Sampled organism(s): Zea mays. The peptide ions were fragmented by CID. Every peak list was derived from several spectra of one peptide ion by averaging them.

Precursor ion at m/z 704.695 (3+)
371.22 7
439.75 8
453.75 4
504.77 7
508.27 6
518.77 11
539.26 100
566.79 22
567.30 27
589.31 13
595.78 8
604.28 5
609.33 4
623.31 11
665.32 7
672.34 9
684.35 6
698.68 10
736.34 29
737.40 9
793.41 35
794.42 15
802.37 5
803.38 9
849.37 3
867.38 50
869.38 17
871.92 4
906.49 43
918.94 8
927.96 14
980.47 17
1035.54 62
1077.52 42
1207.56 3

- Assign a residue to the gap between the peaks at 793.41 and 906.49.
  For a gap of 113.08, the match is leucine or isoleucine (L/I), with residue mass 113.08.

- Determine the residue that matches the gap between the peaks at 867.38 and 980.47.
  The gap equals 113.09 and corresponds to leucine or isoleucine (L/I), which has a residue mass of 113.08.

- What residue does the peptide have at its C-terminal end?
  The residue is lysine (K).

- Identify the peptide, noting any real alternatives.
  SGLIDHLGIEPLMM[+15.9949]EALEK
Confidence: secure

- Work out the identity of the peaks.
  371.22 -> b4+; 453.75 -> b9++; 539.26 -> y9++; 566.79 -> b11++; 567.30 -> b11++ M+1; 589.31 -> y5+; 623.31 -> b6+; 672.34 -> y6-CH4SO+; 736.34 -> y6+; 793.41 -> b8+; 794.42 -> b8+ M+1; 803.38 -> y7-CH4SO+; 849.37 -> y7-H2O+; 867.38 -> y7+; 906.49 -> b9+; 927.96 -> y16++; 980.47 -> y8+; 1035.54 -> b10+; 1077.52 -> y9+